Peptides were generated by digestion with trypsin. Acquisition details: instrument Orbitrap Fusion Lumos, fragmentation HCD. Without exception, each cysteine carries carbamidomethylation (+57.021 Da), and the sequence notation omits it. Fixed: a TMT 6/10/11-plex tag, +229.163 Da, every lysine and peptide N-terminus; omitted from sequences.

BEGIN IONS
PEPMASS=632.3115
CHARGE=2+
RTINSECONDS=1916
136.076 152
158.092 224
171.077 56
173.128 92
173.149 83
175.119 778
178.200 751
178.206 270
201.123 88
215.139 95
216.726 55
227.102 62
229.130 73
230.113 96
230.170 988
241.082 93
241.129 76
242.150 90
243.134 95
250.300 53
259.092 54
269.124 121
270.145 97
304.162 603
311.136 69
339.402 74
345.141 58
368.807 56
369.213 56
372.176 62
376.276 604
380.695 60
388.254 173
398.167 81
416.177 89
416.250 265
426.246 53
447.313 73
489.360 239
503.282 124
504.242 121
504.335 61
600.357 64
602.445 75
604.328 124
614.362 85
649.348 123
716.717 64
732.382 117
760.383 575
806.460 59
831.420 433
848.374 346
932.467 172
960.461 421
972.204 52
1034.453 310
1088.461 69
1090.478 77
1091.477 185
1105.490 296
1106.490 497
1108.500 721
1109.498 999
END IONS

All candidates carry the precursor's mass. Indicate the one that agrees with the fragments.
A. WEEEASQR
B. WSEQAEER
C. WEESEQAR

Candidate B.

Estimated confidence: 0.98
Identified fragments:
ion	m/z
y1+	175.12
y2+	304.16
y4+	504.24
y7+	848.37
b1+	416.25
b2+	503.28
b4+	760.38
b5+	831.42
b6+	960.46
y1-NH3+	158.09
y3-NH3+	416.18
a1+	388.25
a3+	604.33
a6+	932.47
internal-SEQ	345.14
cleaved tag	230.17